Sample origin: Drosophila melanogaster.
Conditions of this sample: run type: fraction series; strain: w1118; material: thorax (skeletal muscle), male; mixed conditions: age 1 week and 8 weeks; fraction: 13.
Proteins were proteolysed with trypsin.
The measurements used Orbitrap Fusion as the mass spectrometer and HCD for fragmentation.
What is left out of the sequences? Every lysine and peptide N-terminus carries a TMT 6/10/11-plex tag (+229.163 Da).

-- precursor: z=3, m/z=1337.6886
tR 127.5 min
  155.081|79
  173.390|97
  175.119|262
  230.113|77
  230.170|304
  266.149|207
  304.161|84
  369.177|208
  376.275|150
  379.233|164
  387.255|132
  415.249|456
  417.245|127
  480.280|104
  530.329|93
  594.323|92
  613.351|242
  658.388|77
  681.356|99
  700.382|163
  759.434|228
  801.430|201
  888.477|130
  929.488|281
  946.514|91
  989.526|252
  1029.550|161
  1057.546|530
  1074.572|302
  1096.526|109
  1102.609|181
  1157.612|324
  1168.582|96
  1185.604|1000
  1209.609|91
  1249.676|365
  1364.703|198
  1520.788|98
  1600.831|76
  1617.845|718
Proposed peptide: GQPTSTQQQPPALTNSATENLPGVDFLTETQLLER
Probability: 99%
Formula: C170[13C]4H281N46[15N]O61
Theoretical neutral mass: 4010.0436 Da
Error: +0.1 ppm
Intensity explained: 89%
Backbone bonds with an ion: 20 of 34
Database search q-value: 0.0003
Source protein: GIGYF family protein Gyf (Gyf, Q7KQM6)
Protein positions: 882-916
Organism: Drosophila melanogaster
Measured neutral mass: 4010.044 Da
Stretches of unproven order: G1-Q2, P3-T4, P10-L21, G23-V24
Assignments: 155.081 internal-PG, 175.119 y1, 230.113 internal-TQ, 230.170 tag ion, 266.149 internal-PPA, 304.161 y2, 369.177 internal-PGVD, 379.233 internal-PPAL, 387.255 a2, 415.249 b2, 417.245 y3, 480.280 internal-PPALT, 530.329 y4, 594.323 internal-PPALTN, 613.351 b4, 658.388 y5, 700.382 b5, 759.434 y6, 801.430 b6, 888.477 y7, 929.488 b7, 989.526 y8, 1029.550 a8, 1057.546 b8, 1102.609 y9, 1157.612 a9, 1168.582 b9-NH3, 1185.604 b9, 1249.676 y10, 1364.703 y11, 1520.788 y13, 1600.831 y14-NH3, 1617.845 y14